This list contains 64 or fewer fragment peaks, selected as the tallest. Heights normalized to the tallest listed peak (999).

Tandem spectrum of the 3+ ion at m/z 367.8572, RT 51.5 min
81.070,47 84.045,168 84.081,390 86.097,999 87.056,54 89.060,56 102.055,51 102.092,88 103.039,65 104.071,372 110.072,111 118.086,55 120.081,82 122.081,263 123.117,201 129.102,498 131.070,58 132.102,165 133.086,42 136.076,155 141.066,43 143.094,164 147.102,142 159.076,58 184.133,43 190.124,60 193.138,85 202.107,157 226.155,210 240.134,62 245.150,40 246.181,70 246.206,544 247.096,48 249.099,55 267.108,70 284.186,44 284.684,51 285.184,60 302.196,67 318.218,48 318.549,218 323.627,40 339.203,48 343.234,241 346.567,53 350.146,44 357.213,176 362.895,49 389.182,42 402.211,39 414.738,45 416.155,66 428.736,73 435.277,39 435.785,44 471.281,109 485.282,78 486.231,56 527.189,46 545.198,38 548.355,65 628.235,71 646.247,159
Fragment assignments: 118.09 [y1 +V]; 246.18 [y2 +K]; 343.23 [y3 +P]; 646.25 [b5]; 323.63 [b5²⁺]; 350.15 [b3-H2O]; 628.24 [b5-H2O]; 416.16 [internal-HYD]; 545.20 [internal-EHYD]; 84.05 [imm. E-H2O]; 84.08 [imm. K-NH3]; 86.10 [imm. L/I]; 102.06 [imm. E]; 110.07 [imm. H]; 136.08 [imm. Y]
Matches:
  TEHYDIPKV: confident
Modifications: none
Calculated monoisotopic mass: 1100.5502 Da
Precursor mass error: -0.4 ppm
Share of listed intensity explained: 34%
Taxon: Homo sapiens

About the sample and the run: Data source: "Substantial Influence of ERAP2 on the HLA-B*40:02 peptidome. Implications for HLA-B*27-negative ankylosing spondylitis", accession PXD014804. Sample source (organism): Homo sapiens. Sample details: strain: HMy2.C1R transfected with HLA-B*40:02; material: B lymphoblastoid cells; extract: HLA class I-bound peptides (W6/32 immunoaffinity, acid elution). A protease was not used on the sample before the peptides were measured. The instrument was Q Exactive, and the fragmentation method was HCD.